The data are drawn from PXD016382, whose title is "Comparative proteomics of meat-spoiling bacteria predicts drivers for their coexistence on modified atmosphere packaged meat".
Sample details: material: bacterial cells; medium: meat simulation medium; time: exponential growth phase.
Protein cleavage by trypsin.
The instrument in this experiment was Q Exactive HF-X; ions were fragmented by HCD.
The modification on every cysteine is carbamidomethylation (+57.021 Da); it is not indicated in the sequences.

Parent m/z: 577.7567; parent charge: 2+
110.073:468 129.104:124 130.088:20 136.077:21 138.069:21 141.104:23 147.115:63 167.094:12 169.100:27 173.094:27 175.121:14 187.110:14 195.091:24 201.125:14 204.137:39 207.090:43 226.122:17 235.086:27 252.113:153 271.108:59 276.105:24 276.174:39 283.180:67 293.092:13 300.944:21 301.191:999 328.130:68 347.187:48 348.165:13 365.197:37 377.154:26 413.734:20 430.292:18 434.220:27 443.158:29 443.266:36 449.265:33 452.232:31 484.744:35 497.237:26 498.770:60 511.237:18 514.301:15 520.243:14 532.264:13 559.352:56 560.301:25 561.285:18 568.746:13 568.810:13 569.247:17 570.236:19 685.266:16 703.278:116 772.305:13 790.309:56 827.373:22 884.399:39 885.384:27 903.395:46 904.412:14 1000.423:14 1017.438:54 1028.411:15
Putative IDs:
* HNLSPYDGHD	99%
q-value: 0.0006; Protein: N(4)-(Beta-N-acetylglucosaminyl)-L-asparaginase (RAK27_09585, A0AAW9K367); Protein positions: 141-150; Stretches of unproven order: P5-Y6
Peak labels: Imm-H at 110.073, b2 at 252.113, y6 at 703.278, y3 at 328.130, y2 at 271.108, y7 at 790.309, y9 at 1017.438, b3-H2O at 347.187, y8 at 903.395, b8 at 884.399, b3 at 365.197, b4 at 452.232, y4 at 443.158, b4-H2O at 434.220, b2-NH3 at 235.086, y8-H2O at 885.384, b7 at 827.373, Imm-Y at 136.077, int. PYDGH at 570.236, b9++ at 511.237, parent-NH3++ at 569.247, y6-H2O at 685.266, y9-NH3 at 1000.423, y7-H2O at 772.305, b5-NH3 at 532.264, parent-H2O++ at 568.746